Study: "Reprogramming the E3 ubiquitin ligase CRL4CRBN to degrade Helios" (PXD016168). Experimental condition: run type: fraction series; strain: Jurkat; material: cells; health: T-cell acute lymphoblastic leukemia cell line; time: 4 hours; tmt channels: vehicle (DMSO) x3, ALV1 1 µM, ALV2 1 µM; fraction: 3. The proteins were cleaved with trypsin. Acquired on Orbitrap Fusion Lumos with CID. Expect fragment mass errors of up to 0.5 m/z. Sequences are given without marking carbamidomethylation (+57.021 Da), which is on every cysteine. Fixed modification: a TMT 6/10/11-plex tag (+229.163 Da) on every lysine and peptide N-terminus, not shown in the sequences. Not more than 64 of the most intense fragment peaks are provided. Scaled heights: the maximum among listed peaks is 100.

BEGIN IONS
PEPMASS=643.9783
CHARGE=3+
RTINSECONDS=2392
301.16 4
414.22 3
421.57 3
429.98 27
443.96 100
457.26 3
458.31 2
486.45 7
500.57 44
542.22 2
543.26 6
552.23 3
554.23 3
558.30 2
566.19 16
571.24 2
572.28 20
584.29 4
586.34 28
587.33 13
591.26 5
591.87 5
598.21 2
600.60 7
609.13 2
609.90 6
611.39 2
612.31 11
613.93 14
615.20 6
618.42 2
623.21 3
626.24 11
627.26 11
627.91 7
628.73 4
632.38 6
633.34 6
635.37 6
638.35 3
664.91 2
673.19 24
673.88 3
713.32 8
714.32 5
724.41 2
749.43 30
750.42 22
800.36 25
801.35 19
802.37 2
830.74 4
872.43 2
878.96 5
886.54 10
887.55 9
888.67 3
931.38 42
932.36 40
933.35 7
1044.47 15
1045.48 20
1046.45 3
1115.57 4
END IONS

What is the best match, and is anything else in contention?
VQEYHIMSSCYQR
Certainty: near certain
Alternatives: none in contention

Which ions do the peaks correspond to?
ion	m/z
b5^2	443.96
b6^2	500.57
y7	931.38
b4	749.43
b3	586.34
y6	800.36
y10^2	673.19
b7^2	566.19
y8	1044.47
b3 iso1	587.33
y4	626.24
b5	886.54
y5	713.32
y9^2	591.26
y5 iso1	714.32
a1	301.16
b2	457.26
a3	558.30

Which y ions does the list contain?
y4, y5, y6, y7, y8, y9 and y10.

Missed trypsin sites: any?
No missed sites.